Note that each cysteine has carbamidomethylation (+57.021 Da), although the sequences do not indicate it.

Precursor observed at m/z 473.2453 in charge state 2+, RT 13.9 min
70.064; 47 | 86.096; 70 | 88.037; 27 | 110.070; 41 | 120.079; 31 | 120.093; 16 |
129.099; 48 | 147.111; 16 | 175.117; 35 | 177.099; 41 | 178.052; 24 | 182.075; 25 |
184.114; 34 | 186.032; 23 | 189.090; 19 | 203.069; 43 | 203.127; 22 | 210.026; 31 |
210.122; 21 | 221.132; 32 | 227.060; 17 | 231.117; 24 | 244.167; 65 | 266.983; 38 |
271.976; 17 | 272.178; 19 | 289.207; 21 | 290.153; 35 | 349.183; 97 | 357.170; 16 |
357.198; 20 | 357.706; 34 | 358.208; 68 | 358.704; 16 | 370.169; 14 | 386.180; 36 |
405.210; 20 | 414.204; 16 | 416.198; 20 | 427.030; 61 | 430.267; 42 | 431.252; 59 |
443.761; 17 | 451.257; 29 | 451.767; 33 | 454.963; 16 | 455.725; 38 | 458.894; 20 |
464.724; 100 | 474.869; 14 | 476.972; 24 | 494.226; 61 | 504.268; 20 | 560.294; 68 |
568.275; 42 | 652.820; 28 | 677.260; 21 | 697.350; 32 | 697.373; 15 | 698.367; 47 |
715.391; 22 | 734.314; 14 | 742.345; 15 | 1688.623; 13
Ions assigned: 147.111 (y1+ +K) | 431.252 (y4+ +LNG) | 560.294 (y5+ +E) | 697.350 (y6+ +H) | 349.183 (y6++) | 386.180 (b3+ +TFH) | 742.345 (b6+ +ELN) | 414.204 (y7-NH3++) | 221.132 (a2+) | 464.724 (parent-NH3++) | 86.096 (immonium L/I) | 110.070 (immonium H) | 120.079 (immonium F)
Leading candidate: TFHELNGK
Posterior probability: 0.95
Modifications: none | Precursor error: +4.7 ppm | Intensity explained: 29% | Bonds covered: 5 of 7 | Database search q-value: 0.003 | Observed mass: 944.476 Da | Stretches of unproven order: T1-F2, L5-N6

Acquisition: organism=Morus alba. Sample conditions: material: suspension culture cells; extract: total protein, phenol extraction, tryptic digest. Protease: trypsin. Acquired on 6550 iFunnel Q-TOF LC/MS with CID.